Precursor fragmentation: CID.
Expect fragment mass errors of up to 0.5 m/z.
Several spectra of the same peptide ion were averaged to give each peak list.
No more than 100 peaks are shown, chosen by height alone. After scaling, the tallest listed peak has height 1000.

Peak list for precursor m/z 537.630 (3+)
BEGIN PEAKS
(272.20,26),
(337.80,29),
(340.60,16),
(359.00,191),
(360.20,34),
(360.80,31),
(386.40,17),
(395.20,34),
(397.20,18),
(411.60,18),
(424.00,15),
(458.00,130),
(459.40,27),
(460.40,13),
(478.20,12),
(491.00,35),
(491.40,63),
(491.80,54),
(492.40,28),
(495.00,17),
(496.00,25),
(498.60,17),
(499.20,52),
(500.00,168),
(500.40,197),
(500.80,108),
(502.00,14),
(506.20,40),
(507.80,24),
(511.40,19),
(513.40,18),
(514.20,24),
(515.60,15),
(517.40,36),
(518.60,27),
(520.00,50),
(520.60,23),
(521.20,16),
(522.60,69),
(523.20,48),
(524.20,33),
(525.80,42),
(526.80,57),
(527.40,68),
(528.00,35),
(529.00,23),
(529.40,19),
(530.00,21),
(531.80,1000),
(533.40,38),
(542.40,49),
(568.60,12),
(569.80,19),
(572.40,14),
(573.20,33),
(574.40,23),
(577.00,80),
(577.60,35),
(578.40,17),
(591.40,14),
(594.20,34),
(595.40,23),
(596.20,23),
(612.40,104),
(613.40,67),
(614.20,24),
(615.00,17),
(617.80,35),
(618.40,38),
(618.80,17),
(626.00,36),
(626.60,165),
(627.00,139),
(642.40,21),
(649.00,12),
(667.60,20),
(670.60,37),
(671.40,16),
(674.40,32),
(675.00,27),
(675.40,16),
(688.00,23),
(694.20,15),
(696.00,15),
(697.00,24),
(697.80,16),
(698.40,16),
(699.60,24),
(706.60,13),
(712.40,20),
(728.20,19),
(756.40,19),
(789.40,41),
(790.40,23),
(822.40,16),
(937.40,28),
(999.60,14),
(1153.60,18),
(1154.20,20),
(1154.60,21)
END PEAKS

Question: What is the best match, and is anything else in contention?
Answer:
- VTLNLAPLDTDVSPR | confident

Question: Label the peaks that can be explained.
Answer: 272.20 y(2), 359.00 y(3), 395.20 y(7)^2, 458.00 y(4), 500.40 y(9)^2, 531.80 prec-H2O^3, 573.20 y(5), 612.40 b(6), 626.60 b(12)^2, 674.40 y(6), 789.40 y(7), 790.40 y(7) isotope, 937.40 b(9)

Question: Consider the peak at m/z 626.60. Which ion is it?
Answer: The m/z 626.60 peak is b(12)^2, meaning the first 12 residues (VTLNLAPLDTDV), charge 2+.